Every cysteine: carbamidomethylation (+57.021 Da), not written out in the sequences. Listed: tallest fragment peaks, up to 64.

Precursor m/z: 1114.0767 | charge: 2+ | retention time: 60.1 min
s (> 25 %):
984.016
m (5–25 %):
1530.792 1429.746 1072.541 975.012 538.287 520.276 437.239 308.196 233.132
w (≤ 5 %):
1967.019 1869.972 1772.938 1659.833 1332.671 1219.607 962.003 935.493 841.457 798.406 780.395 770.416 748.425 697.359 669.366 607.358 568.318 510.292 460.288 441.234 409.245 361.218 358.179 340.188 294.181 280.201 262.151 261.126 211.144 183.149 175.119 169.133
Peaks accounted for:
y1 175.119
y2 262.151
y3 361.218
y4 460.288
y5 607.358
y6 770.416
y7 841.457
y10 1072.541
y11 1219.607
y13 1429.746
y14 1530.792
y15 1659.833
y17 1869.972
y17^2 935.493
y18 1967.019
y18^2 984.016
b2 261.126
b3 358.179
b5 568.318
b6 697.359
b7 798.406
y18-H2O^2 975.012
b3-CH4SO 294.181
b7-H2O 780.395
a2 233.132
a6 669.366
int. LP-CO 183.149
int. LP 211.144
int. LPP 308.196
int. PLE 340.188
int. PPLE 437.239
int. PLET 441.234
int. PPLET 538.287
Sequence: M(+15.99)LPPLETPLFSGSAYFVVSR
Match confidence: near certain
Modified residues: oxidation on M1
Theoretical neutral mass: 2226.1395 Da
Error: -0.3 ppm
Intensity explained: 93%
Backbone bonds with an ion: 14 of 19
Source protein: Beta-1,3-galactosyl-O-glycosyl-glycoprotein beta-1,6-N-acetylglucosaminyltransferase (GCNT1, Q02742)
Protein positions: 274-293
Observed mass: 2226.139 Da

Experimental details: The sample is from Homo sapiens. The protease here was trypsin. Fragmentation | HCD.